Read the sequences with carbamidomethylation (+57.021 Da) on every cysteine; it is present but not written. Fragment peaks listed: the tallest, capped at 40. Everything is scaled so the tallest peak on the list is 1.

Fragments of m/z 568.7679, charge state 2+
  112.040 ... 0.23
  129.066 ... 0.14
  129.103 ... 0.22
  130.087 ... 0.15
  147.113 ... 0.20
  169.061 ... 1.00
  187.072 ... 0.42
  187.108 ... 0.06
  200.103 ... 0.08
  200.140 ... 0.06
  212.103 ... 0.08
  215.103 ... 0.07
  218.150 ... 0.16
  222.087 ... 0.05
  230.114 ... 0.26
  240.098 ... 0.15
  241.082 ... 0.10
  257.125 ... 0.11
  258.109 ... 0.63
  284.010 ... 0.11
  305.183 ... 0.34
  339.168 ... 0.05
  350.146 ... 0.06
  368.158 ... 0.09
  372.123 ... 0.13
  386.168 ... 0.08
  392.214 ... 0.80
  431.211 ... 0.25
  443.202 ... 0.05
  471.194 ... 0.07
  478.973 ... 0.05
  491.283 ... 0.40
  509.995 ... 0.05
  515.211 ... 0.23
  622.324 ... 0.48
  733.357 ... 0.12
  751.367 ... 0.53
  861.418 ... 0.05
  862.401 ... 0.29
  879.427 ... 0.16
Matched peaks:
mz,ion
129.066,GA internal
129.103,y1-H2O
130.087,y1-NH3
147.113,y1
169.061,b2-H2O
187.072,b2
187.108,VS internal
200.103,AQ internal
200.140,y2-H2O
218.150,y2
230.114,a3
240.098,b3-H2O
257.125,GAQ internal
258.109,b3
305.183,y3
368.158,b4-H2O
386.168,b4
392.214,y4
431.211,y8-H2O^2
491.283,y5
515.211,b5
622.324,y6
733.357,y7-H2O
751.367,y7
861.418,y8-H2O
862.401,y8-NH3
879.427,y8
Proposed peptides:
1. [+42.0106]-SGAQEMVSSAK [99%]
PTMs: acetylation on the N-terminus
Explained intensity: 87%
Bonds covered: 9 of 10
Protein match: Perilipin-3 (PLIN3, O60664)
Organism: Homo sapiens

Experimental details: The origin of the sample is Homo sapiens. Precursor fragmentation: HCD.